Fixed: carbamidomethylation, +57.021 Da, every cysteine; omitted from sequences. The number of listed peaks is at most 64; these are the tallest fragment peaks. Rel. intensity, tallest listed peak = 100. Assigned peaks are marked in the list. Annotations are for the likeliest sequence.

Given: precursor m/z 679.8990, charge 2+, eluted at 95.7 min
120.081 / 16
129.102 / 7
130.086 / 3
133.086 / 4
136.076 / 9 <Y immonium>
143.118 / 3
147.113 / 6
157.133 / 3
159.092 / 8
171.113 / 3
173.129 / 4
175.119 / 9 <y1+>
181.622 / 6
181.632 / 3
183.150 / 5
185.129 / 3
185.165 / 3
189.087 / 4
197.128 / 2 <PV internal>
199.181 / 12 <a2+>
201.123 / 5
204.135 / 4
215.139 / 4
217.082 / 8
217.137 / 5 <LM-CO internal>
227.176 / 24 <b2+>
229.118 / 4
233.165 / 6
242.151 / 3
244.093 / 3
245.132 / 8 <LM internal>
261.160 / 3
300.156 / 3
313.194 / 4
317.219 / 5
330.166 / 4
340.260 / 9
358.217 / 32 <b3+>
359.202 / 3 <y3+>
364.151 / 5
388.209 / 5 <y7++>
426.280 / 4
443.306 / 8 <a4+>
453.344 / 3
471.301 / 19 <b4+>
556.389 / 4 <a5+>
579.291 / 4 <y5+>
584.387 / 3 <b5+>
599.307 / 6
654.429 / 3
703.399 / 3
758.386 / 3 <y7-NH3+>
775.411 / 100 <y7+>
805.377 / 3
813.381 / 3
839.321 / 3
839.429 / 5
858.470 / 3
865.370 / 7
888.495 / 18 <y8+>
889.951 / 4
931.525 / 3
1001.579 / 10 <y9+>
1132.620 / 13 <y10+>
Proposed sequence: LLMLLPVGYPSR
Certainty: 0.99
Modified residues: none | Molecular formula: C64H107N15O15S | Bonds covered: 7 of 11 | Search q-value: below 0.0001 | Source protein: Iodotyrosine deiodinase 1 (Iyd, G3GU08) | Position in protein: 255-266 | Organism: Cricetulus griseus | Order not fixed by the main ion series: P6-V7, G8-Y9, P10-S11

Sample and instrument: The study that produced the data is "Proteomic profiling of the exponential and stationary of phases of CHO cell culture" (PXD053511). Species sampled: Cricetulus griseus. The protein sample was treated with trypsin for digestion. Instrument: Orbitrap Eclipse (fragmentation by HCD).